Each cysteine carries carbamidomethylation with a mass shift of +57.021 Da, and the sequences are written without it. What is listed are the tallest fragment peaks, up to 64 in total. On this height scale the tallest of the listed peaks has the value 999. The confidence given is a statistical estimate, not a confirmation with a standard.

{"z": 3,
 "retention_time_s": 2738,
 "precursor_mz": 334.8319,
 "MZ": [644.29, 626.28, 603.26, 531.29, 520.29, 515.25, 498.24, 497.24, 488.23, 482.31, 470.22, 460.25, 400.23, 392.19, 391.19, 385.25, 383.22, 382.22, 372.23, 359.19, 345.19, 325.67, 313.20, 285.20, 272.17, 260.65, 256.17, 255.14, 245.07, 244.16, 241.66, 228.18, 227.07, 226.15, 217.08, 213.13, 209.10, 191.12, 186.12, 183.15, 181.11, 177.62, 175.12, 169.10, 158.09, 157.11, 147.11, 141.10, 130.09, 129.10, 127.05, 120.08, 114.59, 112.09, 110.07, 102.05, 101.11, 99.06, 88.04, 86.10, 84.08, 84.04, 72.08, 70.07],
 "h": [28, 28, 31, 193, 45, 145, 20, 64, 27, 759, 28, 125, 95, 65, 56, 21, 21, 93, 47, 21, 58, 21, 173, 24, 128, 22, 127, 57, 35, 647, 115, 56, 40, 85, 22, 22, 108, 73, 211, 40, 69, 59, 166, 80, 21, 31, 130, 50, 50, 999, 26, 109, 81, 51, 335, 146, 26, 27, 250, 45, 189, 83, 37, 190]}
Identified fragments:
70.07: immonium P
72.08: immonium V
84.04: immonium E-18
84.08: immonium K-17
88.04: immonium D
101.11: immonium K
102.05: immonium E
112.09: immonium R-17
120.08: b2-17(2+)
129.10: y1-18
130.09: y1-17
147.11: y1
226.15: y2-18
228.18: a2
244.16: y2
256.17: b2
285.20: a3
313.20: b3
359.19: y3
372.23: a4
382.22: b4-18
400.23: b4
470.22: y4-18
488.23: y4
497.24: b5-18
515.25: b5
603.26: y5
626.28: b6-18
644.29: b6
Putative IDs:
1. RVGSDEDPK - high
Mass error: -3.9 ppm
Matched intensity: 55%
Cleavages seen: 7 of 8

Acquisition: Protein cleavage by trypsin. Acquired on Q Exactive with HCD.